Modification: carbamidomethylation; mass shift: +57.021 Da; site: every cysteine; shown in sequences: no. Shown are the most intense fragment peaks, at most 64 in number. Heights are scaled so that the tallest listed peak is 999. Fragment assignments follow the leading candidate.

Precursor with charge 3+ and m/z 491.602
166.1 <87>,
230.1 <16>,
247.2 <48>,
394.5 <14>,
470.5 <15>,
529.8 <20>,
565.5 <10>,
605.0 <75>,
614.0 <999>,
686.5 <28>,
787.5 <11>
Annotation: 247.2 is b(2), 605.0 is y(12)-H2O++, 614.0 is y(12)++
Peptide candidates:
- VM(+15.99)PAGTLTGVHFVK: 0.90
Modifications: oxidation on M2; Formula: C67H109N17O18S; Protein match: Carbohydrate-binding module family 13 protein (M408DRAFT_26567, A0A0C2WEV1); Location: 233-246; Order not shown by the fragments: V1-M2, P3-K14

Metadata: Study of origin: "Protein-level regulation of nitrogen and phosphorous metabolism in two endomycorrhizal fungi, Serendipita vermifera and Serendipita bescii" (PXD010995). Organism of origin: Serendipita vermifera MAFF 305830. Experimental condition: method: 2D LC-MS/MS, LTQ Orbitrap. Proteins were digested with trypsin. The fragment scans are low resolution (about ±0.5 m/z).